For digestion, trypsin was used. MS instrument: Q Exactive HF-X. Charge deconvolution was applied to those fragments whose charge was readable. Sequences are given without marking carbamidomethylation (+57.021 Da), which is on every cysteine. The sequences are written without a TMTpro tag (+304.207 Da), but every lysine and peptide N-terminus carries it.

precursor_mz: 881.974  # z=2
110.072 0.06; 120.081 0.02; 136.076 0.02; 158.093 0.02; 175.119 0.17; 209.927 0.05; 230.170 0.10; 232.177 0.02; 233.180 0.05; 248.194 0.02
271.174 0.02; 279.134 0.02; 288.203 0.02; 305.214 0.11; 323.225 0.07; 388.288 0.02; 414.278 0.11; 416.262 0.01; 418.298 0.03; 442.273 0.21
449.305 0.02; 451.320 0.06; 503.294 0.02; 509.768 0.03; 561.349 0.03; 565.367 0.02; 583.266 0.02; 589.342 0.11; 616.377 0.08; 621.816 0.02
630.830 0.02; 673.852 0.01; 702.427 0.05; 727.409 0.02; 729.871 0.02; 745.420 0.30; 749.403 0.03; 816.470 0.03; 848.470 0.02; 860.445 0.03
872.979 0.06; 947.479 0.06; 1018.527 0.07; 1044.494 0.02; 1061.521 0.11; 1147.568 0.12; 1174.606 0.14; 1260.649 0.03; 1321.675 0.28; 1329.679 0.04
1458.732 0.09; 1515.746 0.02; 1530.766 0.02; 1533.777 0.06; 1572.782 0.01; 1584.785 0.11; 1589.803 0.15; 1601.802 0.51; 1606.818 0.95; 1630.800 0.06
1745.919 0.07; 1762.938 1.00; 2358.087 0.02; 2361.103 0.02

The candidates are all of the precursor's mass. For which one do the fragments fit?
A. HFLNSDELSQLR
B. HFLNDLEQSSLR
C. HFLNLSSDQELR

Which one? A, HFLNSDELSQLR.

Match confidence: 99%
Peak labels: 175.119 -> y1, 288.203 -> y2, 416.262 -> y3, 503.294 -> y4, 616.377 -> y5, 745.420 -> y6, 860.445 -> y7, 947.479 -> y8, 1061.521 -> y9, 1174.606 -> y10, 1321.675 -> y11, 442.273 -> b1, 589.342 -> b2, 702.427 -> b3, 816.470 -> b4, 1018.527 -> b6, 509.768 -> b6²⁺, 1147.568 -> b7, 1260.649 -> b8, 630.830 -> b8²⁺, 158.093 -> y1-NH3, 271.174 -> y2-NH3, 727.409 -> y6-H2O, 1044.494 -> y9-NH3, 1329.679 -> b9-H2O, 414.278 -> a1, 561.349 -> a2, 1762.938 -> precursor, 110.072 -> immonium H, 120.081 -> immonium F, 305.214 -> intact tag